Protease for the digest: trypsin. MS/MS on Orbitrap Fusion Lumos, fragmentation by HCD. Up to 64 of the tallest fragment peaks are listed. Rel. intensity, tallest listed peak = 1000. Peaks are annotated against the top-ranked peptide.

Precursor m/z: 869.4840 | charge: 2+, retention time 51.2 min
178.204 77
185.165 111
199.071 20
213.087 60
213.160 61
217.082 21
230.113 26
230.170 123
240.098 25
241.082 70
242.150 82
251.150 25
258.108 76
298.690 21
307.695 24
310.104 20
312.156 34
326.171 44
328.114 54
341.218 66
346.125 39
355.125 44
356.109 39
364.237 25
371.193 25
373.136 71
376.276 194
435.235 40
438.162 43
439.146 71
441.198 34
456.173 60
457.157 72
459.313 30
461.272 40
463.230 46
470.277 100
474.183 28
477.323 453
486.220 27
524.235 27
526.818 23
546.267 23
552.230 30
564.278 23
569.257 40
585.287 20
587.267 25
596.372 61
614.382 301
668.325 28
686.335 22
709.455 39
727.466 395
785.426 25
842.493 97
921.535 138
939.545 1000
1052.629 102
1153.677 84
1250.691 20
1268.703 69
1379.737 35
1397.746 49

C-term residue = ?
Lysine, written K.

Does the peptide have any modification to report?
Yes (a TMT 6/10/11-plex tag on K13).

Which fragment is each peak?
m/z 376.276: y(1)
m/z 477.323: y(2)
m/z 614.382: y(3)
m/z 727.466: y(4)
m/z 842.493: y(5)
m/z 939.545: y(6)
m/z 470.277: y(6)++
m/z 1052.629: y(7)
m/z 526.818: y(7)++
m/z 1153.677: y(8)
m/z 1268.703: y(9)
m/z 1397.746: y(10)
m/z 213.160: b(2)
m/z 341.218: b(3)
m/z 585.287: b(5)
m/z 686.335: b(6)
m/z 459.313: y(2)-H2O
m/z 596.372: y(3)-H2O
m/z 709.455: y(4)-H2O
m/z 921.535: y(6)-H2O
m/z 461.272: y(6)-H2O++
m/z 1250.691: y(9)-H2O
m/z 1379.737: y(10)-H2O
m/z 668.325: b(6)-H2O
m/z 185.165: a(2)
m/z 199.071: DT-H2O internal
m/z 213.087: PD internal
m/z 217.082: DT internal
m/z 230.113: QE-CO internal
m/z 240.098: QE-H2O internal
m/z 242.150: LQ internal
m/z 251.150: LH internal
m/z 258.108: QE internal
m/z 326.171: LPD internal
m/z 328.114: EDT-H2O internal
m/z 346.125: EDT internal
m/z 355.125: QED-H2O internal
m/z 371.193: LQE internal
m/z 373.136: QED internal
m/z 463.230: PDLH internal
m/z 474.183: QEDT internal
m/z 486.220: LQED internal
m/z 564.278: PDLHT internal
m/z 230.170: whole tag

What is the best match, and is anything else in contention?
VLQEDTLPDLHTK(tmt) 0.99